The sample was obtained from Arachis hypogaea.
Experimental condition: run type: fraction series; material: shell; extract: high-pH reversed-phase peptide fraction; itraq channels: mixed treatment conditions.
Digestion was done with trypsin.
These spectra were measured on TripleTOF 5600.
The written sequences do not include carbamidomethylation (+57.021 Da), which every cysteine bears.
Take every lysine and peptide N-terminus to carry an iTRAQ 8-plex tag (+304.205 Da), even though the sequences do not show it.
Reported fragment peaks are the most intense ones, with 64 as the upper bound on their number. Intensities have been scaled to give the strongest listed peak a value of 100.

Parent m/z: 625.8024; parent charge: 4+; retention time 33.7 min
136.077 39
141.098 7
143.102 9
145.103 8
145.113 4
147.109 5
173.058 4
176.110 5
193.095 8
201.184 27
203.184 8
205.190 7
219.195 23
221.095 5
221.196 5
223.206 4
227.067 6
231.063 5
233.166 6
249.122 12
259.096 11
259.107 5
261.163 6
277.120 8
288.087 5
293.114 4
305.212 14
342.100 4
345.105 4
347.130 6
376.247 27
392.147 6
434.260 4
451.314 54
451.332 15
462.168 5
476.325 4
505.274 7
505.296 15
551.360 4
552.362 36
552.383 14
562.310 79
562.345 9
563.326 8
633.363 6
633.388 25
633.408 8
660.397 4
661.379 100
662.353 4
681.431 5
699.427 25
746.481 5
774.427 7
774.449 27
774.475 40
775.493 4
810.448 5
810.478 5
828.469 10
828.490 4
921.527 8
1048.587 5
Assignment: AEGVLFEDDGDGYEFTK
P(correct): 99%
Mods: only the fixed ones; Calculated monoisotopic mass: 2499.2267 Da; Precursor error: -18.4 ppm; Intensity explained: 53%; Cleavages seen: 9 of 16; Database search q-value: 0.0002; Taxon: Arachis hypogaea; Measured neutral mass: 2499.180 Da
Fragment matches: 136.077 imm Y, 249.122 int(FT), 293.114 int(YE), 305.212 whole tag, 376.247 b1, 451.314 y1, 505.296 b2, 552.362 y2, 562.310 b3, 633.388 a4, 661.379 b4, 699.427 y3, 828.469 y4, 921.527 b6